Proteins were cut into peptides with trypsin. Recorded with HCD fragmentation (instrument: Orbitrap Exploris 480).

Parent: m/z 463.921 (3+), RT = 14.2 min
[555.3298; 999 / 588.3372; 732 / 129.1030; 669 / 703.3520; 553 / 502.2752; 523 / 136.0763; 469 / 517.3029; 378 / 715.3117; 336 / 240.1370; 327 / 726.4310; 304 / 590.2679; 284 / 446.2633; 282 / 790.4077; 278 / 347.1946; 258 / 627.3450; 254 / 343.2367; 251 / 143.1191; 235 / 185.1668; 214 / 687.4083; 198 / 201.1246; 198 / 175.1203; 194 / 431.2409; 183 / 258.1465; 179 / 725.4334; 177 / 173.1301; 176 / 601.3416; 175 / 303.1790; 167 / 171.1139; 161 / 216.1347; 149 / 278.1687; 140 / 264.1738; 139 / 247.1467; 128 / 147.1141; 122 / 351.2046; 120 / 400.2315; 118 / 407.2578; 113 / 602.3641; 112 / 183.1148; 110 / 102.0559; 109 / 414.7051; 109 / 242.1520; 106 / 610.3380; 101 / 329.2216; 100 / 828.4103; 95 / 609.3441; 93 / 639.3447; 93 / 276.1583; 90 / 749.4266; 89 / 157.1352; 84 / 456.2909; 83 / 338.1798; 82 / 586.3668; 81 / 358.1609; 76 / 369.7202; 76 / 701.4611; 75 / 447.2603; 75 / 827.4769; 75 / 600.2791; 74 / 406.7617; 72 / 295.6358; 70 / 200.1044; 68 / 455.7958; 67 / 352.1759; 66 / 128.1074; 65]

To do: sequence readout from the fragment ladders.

Precursor m/z 463.921 at 3+ works out to 1388.741 Da neutral mass.

Start at 19.018 (water plus a proton) and follow the y series from the C-terminus:
y1 147.1141: +128.0963 = K
y2 276.1583: +129.0442 = E
y3 347.1946: +71.0363 = A
y4 446.2633: +99.0687 = V
y5 517.3029: +71.0396 = A
y6 588.3372: +71.0343 = A
y7 687.4083: +99.0711 = V
Spacing between the final y ion and MH+: 702.34 = a gap, left open

b ladder as read from the N-terminus, with a proton (1.007) as the base:
b(n) 590.2679: +589.2606 = a gap, left open
b(n) 703.3520: +113.0841 = L/I

Putting the steps together: <589.2606>LVAAVAEK. This is not a full sequence. Leu and Ile weigh the same, so both are written L.

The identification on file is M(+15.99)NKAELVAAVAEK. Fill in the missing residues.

- M(+15.99)NKAE: calculated 589.253, observed 589.2606
Calculated mass 1388.733 Da; observed 1388.741 Da.

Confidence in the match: 0.99
Identified fragments: y6 588.3372 | y1-H2O 129.1030 | b6 703.3520 | y5 517.3029 | b5 590.2679 | y4 446.2633 | y3 347.1946 | y7 687.4083 | y2-H2O 258.1465 | y1 147.1141 | imm E 102.0559 | int(VAA) 242.1520 | y2 276.1583 | b5++ 295.6358 | b6++ 352.1759